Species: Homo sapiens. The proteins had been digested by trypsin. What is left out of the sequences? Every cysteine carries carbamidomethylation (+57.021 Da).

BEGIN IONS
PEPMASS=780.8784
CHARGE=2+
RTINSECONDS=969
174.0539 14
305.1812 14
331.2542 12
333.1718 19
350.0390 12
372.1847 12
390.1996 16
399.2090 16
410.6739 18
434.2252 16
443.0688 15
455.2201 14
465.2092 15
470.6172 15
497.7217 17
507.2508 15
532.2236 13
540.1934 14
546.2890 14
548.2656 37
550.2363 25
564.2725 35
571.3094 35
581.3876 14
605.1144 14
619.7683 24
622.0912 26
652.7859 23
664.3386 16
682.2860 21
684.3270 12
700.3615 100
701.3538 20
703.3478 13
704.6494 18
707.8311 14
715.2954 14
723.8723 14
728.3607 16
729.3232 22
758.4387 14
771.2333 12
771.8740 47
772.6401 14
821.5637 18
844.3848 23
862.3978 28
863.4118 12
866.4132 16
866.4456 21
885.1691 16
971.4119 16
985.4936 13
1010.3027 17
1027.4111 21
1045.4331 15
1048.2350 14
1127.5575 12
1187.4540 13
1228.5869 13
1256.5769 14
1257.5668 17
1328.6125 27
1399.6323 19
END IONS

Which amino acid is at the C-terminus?
Lysine (K)

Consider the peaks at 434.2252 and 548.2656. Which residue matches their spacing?
The observed gap, 114.0404, agrees with the residue mass of asparagine (N), 114.0429.

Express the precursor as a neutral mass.
Result 1559.742 Da; calc: (m/z − 1.00728) × 2.

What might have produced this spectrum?
RVESVEPSENEASK (firm)

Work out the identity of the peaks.
305.1812 -> y(3), 390.1996 -> b(7)-H2O++, 399.2090 -> b(7)++, 434.2252 -> y(4), 455.2201 -> b(4)-NH3, 507.2508 -> b(9)++, 548.2656 -> y(5), 564.2725 -> b(10)++, 571.3094 -> b(5), 700.3615 -> b(6), 707.8311 -> b(13)++, 771.8740 -> parent-H2O++, 844.3848 -> y(8)-NH3, 866.4456 -> b(8)-H2O, 1228.5869 -> a(11), 1256.5769 -> b(11)

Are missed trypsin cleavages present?
No cut occurred after R1, so the count is 1.